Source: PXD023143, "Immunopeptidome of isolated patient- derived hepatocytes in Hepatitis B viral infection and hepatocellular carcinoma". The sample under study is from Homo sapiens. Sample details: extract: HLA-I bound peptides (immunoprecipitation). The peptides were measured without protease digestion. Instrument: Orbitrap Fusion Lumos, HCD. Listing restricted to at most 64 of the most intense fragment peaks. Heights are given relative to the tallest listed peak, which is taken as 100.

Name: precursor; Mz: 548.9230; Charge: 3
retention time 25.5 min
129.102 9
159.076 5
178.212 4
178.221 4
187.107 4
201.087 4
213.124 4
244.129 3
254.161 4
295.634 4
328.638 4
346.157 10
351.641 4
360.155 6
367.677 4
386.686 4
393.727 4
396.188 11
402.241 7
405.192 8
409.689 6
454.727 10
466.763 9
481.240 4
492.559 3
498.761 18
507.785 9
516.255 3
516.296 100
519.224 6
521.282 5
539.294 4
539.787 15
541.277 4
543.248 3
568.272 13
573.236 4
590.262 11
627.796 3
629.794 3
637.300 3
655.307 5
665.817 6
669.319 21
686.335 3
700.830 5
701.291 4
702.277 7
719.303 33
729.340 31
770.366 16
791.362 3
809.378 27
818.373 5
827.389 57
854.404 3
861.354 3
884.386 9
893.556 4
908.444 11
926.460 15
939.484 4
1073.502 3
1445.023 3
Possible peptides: {"M[+15.9949]KENAEVGTTSNGYK": 0.99}
Modified residues: oxidation on M1; Molecular formula: C67H109N19O27S; Explained intensity: 48%; Bond coverage: 8 of 14; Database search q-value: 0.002; Protein match: Desmocollin-2 (DSC2, Q02487); Location: 480-494; Measured neutral mass: 1643.747 Da
Ions assigned:
- 827.389: y8
- 719.303: b6
- 809.378: y8-H2O
- 669.319: y6
- 770.366: y7
- 926.460: y9
- 568.272: y5
- 590.262: b5
- 908.444: y9-H2O
- 454.727: y9-H2O 2+
- 129.102: y1-H2O
- 405.192: y8-H2O 2+
- 702.277: b6-NH3
- 360.155: b6 2+
- 519.224: b4
- 409.689: b7 2+
- 159.076: int GT
- 655.307: b6-CH4SO
- 818.373: b7
- 573.236: b5-NH3
- 295.634: b5 2+
- 201.087: int AE
- 351.641: b6-NH3 2+
- 481.240: y4
- 701.291: b6-H2O
- 543.248: precursor-NH3 3+